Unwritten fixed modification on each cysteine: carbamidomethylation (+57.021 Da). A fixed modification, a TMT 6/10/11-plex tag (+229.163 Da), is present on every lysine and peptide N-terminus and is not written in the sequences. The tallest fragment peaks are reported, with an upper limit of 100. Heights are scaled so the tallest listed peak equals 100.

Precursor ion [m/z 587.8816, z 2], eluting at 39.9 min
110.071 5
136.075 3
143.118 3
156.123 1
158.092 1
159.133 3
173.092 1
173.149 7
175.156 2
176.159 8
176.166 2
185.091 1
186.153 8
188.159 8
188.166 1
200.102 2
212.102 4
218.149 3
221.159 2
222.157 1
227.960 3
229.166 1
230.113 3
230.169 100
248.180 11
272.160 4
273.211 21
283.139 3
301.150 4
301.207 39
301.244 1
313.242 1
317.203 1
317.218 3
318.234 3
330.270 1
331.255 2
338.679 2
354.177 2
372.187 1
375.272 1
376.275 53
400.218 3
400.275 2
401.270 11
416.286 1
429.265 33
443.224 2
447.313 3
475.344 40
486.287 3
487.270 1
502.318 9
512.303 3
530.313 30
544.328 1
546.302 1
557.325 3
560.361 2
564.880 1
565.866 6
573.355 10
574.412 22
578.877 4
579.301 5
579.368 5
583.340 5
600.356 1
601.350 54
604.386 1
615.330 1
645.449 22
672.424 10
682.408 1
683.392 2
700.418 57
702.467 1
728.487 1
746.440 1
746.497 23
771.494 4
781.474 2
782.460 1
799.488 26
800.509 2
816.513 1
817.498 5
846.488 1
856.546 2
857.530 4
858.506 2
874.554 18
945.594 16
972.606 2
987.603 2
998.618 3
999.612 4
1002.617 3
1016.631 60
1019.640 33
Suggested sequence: AQTAVVK
Confidence in the match: near certain
Modified residues: only the fixed ones | Theoretical neutral mass: 1173.7487 Da | Precursor error: -0.0 ppm | Backbone bonds with an ion: 6 of 6 | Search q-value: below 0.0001 | Protein: Flotillin-2 (Flo2, O61492) | Neutral mass: 1173.749 Da
Ions assigned:
- 173.092: int TA
- 212.102: int QT-H2O
- 230.113: int QT
- 230.169: cleaved tag
- 272.160: int TAV
- 273.211: a1+
- 283.139: int QTA-H2O
- 301.150: int QTA
- 301.207: b1+
- 376.275: y1+
- 400.218: int QTAV
- 401.270: a2+
- 429.265: b2+
- 475.344: y2+
- 502.318: a3+
- 512.303: b3-H2O+
- 530.313: b3+
- 573.355: a4+
- 574.412: y3+
- 578.877: precursor-H2O++
- 579.368: precursor-NH3++
- 583.340: b4-H2O+
- 601.350: b4+
- 645.449: y4+
- 672.424: a5+
- 682.408: b5-H2O+
- 683.392: b5-NH3+
- 700.418: b5+
- 728.487: y5-H2O+
- 746.497: y5+
- 771.494: a6+
- 781.474: b6-H2O+
- 782.460: b6-NH3+
- 799.488: b6+
- 856.546: y6-H2O+
- 857.530: y6-NH3+
- 874.554: y6+

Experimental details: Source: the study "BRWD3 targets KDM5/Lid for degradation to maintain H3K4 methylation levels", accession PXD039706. Sample origin: Drosophila melanogaster. Proteins were cut into peptides with trypsin. For these measurements the instrument was Orbitrap Fusion and fragmentation was done by HCD.